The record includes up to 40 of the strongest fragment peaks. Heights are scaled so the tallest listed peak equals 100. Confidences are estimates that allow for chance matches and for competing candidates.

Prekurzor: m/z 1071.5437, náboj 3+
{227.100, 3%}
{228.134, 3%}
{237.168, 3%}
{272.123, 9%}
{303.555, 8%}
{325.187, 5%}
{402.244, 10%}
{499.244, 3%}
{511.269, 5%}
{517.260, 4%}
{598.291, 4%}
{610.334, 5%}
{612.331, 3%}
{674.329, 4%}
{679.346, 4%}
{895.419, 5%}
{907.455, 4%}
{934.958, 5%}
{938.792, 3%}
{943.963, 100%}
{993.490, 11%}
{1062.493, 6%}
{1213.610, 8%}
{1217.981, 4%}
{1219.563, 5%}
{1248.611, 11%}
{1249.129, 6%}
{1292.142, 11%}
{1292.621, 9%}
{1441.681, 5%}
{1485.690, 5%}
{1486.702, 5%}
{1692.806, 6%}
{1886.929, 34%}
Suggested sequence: TSTLNISPNLWVPPGGHVEPDEELLDGGLR - probable, 90%
Modified residues: none; Mass error: -1.8 ppm; Explained intensity: 75%; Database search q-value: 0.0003; Observed mass: 3211.609 Da; Order not shown by the fragments: T1-N5, I6-S7, P8-W11, G15-E19, P20-L24, L25-D26, G27-R30
Peaks accounted for: 227.10 = int(EP) | 228.13 = int(LN) | 272.12 = b3-H2O | 325.19 = int(PNL) | 402.24 = y4 | 499.24 = b5-H2O | 517.26 = b5 | 598.29 = y11-H2O^2 | 610.33 = int(PNLWV) | 612.33 = b6-H2O | 934.96 = y18-H2O^2 | 943.96 = y18^2 | 993.49 = y19^2 | 1213.61 = y11 | 1248.61 = y23^2 | 1292.14 = b24^2 | 1692.81 = y16 | 1886.93 = y18

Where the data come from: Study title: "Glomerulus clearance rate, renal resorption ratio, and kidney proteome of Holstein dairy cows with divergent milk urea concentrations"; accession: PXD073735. The sample derives from Bos taurus. Sample details: strain: German Holstein; material: kidney cortex and medulla; medium: total mixed ration, 15% crude protein. The peptides result from digestion with trypsin. Analysis was carried out on Q Exactive HF.